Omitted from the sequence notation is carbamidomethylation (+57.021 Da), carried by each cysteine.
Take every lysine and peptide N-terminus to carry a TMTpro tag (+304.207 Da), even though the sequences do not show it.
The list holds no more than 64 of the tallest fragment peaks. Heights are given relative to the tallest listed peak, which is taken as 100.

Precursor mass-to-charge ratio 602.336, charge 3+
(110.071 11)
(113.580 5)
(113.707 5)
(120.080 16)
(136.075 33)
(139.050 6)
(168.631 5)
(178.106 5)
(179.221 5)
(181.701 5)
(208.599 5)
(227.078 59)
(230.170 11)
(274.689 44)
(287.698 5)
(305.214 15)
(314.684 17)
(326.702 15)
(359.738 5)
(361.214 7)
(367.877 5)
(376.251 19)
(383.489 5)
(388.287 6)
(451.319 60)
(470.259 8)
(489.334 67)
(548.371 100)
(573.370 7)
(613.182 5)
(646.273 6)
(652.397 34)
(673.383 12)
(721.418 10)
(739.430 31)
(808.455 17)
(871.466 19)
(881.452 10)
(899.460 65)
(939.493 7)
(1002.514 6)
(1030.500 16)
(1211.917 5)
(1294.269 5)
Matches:
- ALYSCMLNPK, 99%
Calculated mass: 1803.9872 Da; Neutral mass: 1803.986 Da; Residues the ladder does not order: L7-N8
What each peak is:
451.32,y1
548.37,y2
274.69,y2++
376.25,b1
489.33,b2
652.40,b3
739.43,b4
899.46,b5
1030.50,b6
721.42,b4-H2O
881.45,b5-H2O
871.47,a5
136.08,imm. Y
305.21,whole tag

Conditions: The enzyme used for digestion was trypsin. Mass spectrometer: Orbitrap Exploris 480. Processing: isotope clusters collapsed and converted to charge 1; other peaks left as measured.